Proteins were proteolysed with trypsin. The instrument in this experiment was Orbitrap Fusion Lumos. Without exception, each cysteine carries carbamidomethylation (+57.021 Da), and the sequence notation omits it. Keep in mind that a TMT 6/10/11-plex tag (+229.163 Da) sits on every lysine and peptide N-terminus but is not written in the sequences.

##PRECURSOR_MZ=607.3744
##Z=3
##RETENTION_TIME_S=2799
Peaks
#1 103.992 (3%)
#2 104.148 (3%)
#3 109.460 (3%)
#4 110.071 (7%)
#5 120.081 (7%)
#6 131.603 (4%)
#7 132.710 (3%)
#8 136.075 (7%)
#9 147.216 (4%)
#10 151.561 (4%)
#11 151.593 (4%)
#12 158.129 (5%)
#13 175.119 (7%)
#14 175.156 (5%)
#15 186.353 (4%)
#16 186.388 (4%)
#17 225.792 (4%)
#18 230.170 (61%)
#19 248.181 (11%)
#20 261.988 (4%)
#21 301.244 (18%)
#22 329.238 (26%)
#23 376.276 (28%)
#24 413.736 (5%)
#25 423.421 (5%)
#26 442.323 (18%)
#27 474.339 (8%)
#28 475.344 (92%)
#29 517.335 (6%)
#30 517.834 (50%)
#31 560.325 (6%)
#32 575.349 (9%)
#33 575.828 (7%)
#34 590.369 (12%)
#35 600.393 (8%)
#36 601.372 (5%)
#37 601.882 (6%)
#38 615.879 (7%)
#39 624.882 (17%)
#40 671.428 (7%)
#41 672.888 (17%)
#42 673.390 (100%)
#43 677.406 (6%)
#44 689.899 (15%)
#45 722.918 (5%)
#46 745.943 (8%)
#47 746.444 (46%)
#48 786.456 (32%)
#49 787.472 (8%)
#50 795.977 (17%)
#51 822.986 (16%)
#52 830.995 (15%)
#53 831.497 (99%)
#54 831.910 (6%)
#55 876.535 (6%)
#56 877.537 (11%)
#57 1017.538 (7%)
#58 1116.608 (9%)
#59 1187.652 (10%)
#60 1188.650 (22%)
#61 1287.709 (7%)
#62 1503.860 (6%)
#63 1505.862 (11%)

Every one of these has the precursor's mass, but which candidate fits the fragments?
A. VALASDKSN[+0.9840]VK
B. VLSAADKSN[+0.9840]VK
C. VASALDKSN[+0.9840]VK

Answer: B (VLSAADKSN[+0.9840]VK). Matches among the b and y ions: 13 for A, 16 for B and 13 for C.

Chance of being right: 99%
Interpreted peaks:
230.170  whole tag
301.244  a1
329.238  b1
376.276  y1
442.323  b2
475.344  y2
517.834  y5++
560.325  int DKS
575.349  y6++
590.369  y3
600.393  b4
601.372  precursor-H2O+++
615.879  b8++
671.428  b5
673.390  b9++
677.406  y4
689.899  y9++
722.918  b10++
746.444  y10++
786.456  b6